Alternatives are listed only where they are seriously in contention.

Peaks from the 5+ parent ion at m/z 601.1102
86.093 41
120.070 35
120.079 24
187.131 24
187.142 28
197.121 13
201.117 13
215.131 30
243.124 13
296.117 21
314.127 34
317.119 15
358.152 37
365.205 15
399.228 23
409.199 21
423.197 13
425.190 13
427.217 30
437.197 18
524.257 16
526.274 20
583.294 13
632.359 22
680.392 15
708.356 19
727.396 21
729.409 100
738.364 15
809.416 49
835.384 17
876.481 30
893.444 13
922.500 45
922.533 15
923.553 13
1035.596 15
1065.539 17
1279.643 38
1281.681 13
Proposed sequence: KVDSSVLGSLSSVPLTGFSFSPGNSSLFGK (60%)
Neutral mass: 3000.515 Da
Fragment matches: 120.079 [immonium F] | 365.205 [b7(2+)] | 729.409 [b7] | 809.416 [y8] | 922.500 [b19-H2O(2+)]

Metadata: Taxonomy: Homo sapiens. Experimental condition: strain: induced pluripotent stem cell line 606A1, passage 46; material: cell lysate. Digestion of the proteins employed trypsin. Instrument: TripleTOF 5600.